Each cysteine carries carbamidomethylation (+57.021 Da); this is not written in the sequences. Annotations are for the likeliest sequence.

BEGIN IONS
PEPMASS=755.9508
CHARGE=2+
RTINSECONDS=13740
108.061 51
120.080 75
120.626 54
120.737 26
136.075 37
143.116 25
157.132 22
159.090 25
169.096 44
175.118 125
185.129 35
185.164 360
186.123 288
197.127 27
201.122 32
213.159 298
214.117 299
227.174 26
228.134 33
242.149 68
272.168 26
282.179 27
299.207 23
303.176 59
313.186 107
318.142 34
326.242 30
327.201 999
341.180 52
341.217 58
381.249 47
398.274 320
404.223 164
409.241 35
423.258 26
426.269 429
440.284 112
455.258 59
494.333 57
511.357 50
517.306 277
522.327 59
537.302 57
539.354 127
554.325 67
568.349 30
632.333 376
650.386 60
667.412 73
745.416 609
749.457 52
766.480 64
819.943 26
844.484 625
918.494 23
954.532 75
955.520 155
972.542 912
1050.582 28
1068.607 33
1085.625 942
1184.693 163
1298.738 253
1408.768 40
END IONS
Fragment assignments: 175.12: y(1), 303.18: y(2), 404.22: y(3), 517.31: y(4), 632.33: y(5), 745.42: y(6), 844.48: y(7), 972.54: y(8), 1085.63: y(9), 1184.69: y(10), 1298.74: y(11), 213.16: b(2), 327.20: b(3), 426.27: b(4), 539.35: b(5), 667.41: b(6), 766.48: b(7), 954.53: y(8)-H2O, 955.52: y(8)-NH3, 1068.61: y(9)-NH3, 409.24: b(4)-NH3, 522.33: b(5)-NH3, 650.39: b(6)-NH3, 749.46: b(7)-NH3, 185.16: a(2), 299.21: a(3), 398.27: a(4), 511.36: a(5), 186.12: int VN-CO, 214.12: int VN, 228.13: int QV, 242.15: int LQ, 313.19: int VNV, 341.22: int VLQ, 440.28: int VLQV, 455.26: int NVLQ
Peptide call: LVNVLQVLDLTQR
Confidence: confident
Precursor error: -0.5 ppm | Intensity explained: 89% | Cleavages seen: 11 of 12 | Order not shown by the fragments: L1-V2

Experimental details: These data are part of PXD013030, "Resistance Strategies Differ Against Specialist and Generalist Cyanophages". Sample conditions: organism: Synechococcus; treatment: cyanophage infection. Digested with trypsin. Precursors were fragmented using HCD; instrument: Q Exactive.